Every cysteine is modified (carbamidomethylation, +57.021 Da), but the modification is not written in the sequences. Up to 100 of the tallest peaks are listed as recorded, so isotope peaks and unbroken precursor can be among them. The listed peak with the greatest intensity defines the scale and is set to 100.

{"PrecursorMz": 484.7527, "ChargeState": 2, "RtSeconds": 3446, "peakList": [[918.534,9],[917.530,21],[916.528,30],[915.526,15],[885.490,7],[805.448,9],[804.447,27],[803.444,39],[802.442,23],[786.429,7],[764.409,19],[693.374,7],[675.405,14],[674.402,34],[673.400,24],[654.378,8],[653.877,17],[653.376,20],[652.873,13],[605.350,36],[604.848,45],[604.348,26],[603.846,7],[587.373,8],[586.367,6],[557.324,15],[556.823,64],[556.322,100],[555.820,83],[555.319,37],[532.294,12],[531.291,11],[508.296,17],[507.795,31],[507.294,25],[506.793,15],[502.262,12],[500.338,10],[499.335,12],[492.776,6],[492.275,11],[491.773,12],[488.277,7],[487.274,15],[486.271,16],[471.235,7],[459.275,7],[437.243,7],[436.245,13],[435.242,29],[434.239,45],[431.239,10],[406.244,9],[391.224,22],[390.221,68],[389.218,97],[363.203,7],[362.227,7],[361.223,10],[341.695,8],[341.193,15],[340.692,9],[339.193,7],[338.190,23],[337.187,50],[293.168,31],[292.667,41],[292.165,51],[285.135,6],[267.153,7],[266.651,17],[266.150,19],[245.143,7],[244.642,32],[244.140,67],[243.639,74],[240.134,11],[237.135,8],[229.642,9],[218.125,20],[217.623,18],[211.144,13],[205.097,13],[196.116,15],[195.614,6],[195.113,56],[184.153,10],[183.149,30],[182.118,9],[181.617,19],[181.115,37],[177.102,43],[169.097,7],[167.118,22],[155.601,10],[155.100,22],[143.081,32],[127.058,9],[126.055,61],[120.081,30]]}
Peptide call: GFAYVHFK [90%]
Modified residues: none | Chemical formula: C49H65N11O10 | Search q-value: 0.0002 | Observed mass: 967.491 Da
Fragment ions: F immonium 120.08, a2 177.10, b2 205.10, y3 431.24, y5 693.37, y6 764.41

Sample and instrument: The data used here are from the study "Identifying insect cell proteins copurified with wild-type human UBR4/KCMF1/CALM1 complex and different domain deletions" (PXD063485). This one is from Trichoplusia ni. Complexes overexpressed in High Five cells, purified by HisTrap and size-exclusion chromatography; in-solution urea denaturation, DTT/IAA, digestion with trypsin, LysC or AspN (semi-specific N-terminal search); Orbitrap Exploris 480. Conditions of this sample: strain: High Five cells; material: purified recombinant human UBR4/KCMF1/CALM1 complex with copurified insect proteins; extract: HisTrap affinity and size-exclusion purification. The digesting enzyme was trypsin. Acquisition: HCD on Orbitrap Exploris 480.